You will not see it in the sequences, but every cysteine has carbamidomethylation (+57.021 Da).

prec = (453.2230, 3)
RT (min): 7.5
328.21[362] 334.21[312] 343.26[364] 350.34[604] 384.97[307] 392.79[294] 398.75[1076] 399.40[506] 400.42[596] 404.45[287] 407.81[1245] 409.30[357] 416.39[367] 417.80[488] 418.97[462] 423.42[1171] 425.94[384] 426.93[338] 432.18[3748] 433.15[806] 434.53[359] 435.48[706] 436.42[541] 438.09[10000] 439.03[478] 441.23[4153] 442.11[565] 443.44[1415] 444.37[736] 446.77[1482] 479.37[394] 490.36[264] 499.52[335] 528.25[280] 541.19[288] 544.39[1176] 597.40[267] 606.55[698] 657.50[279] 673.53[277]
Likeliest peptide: CHSGVGSEGAGLVK (confidence 99%)
Modified residues: only the fixed ones; Chemical formula: C55H92N18O20S; Precursor mass error: +1.2 ppm; Matched intensity: 11%; Source protein: Uncharacterized protein (Tb05.28F8.800, Q57W22); Residues: 148-161; Species: Trypanosoma brucei; Residues the ladder does not order: C1-V5, G6-S7, G9-A10, G11-K14
Identified fragments: y4 at 416.39 | y6 +GA at 544.39 | y7 +E at 673.53 | b5 at 541.19 | b8(2+) +GSE at 407.81 | b8-H2O(2+) at 398.75

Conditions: Sampled organism(s): Trypanosoma brucei brucei TREU927. Sample conditions: strain: TREU927; material: affinity-purified mitoribosomal small subunit assembly intermediate. Protease used: trypsin. Run on LTQ Orbitrap Elite. Expect fragment mass errors of up to 0.5 m/z.